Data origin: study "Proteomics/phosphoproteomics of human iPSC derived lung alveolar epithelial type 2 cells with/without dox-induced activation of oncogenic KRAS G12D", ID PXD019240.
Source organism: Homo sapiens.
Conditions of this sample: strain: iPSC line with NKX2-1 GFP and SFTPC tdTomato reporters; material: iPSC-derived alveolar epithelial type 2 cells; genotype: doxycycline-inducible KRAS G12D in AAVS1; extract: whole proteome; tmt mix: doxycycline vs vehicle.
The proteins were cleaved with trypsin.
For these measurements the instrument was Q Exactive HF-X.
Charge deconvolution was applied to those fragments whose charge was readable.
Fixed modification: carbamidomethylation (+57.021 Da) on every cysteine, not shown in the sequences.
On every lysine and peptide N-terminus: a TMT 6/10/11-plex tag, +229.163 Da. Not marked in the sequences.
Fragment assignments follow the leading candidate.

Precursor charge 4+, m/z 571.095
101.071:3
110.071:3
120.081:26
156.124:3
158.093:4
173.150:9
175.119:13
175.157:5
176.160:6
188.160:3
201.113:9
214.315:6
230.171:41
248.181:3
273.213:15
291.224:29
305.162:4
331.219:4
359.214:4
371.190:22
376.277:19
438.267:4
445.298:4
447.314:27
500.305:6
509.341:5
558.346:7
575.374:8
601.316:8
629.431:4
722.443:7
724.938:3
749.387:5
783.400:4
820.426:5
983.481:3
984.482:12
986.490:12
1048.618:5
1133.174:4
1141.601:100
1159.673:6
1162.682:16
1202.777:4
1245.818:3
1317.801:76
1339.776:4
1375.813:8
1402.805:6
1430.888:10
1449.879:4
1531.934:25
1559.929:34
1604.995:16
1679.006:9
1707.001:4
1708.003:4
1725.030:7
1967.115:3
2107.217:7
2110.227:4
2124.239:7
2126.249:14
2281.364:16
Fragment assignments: 376.28 y_1 +K, 447.31 y_2 +A, 575.37 y_3 +Q, 722.44 y_4 +F, 359.21 b_1 +E, 1202.78 b_4 +KKE, 1317.80 b_5 +D, 1430.89 b_6 +L, 1559.93 b_7 +E, 1707.00 b_8 +F, 558.35 y_3-NH3, 331.22 a_1, 1531.93 a_7, 1679.01 a_8, 2281.36 parent, 101.07 imm. Q, 120.08 imm. F, 230.17 tag ion, 1708.00 b_8 isotope
Interpretation: EKKEDLEFQAK (0.99)
Modified residues: only the fixed ones; Chemical formula: C92[13C]16H177N19[15N]4O29; Bonds covered: 8 of 10; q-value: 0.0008; From protein: DNA repair protein complementing XP-C cells (XPC, Q01831); Location: 618-628; Organism: Homo sapiens; Neutral mass: 2280.351 Da; Stretches of unproven order: K2-E4